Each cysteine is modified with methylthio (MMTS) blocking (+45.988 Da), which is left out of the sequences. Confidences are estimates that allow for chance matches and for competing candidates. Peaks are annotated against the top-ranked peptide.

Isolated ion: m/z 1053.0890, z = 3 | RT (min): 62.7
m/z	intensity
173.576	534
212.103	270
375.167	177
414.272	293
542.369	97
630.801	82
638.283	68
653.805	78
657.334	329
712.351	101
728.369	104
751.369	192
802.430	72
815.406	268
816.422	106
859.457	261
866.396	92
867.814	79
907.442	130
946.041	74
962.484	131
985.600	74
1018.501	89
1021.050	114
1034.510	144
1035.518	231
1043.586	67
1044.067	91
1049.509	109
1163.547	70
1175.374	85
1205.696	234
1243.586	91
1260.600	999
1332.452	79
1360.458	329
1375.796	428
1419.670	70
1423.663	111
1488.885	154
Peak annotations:
657.334,y5
728.369,y6
815.406,y7
1049.509,y9
1163.547,y10
1260.600,y11
630.801,y11++
1423.663,y12
1175.374,b10
1360.458,b13
867.814,b16++
1243.586,y11-NH3
375.167,PNY internal
Proposed peptides: {"DGPMCMHDNQGGAPNYYPNSFSAPEQQR": "90%"}
Mods: only the fixed ones
Chemical formula: C131H189N39O45S4
Calculated monoisotopic mass: 3156.2583 Da
Mass error: -4.1 ppm
Bonds covered: 9 of 27
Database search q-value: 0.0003
From protein: Catalase (Cat, P24270)
Protein positions: 389-416
Observed mass: 3156.245 Da
Residues the ladder does not order: D1-Q10, G11-A13, P14-Y16, S20-F21, P24-R28

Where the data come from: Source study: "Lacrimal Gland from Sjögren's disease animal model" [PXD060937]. Species sampled: Mus musculus. Digestion was done with trypsin. Data were collected with HCD fragmentation on Orbitrap Fusion ETD.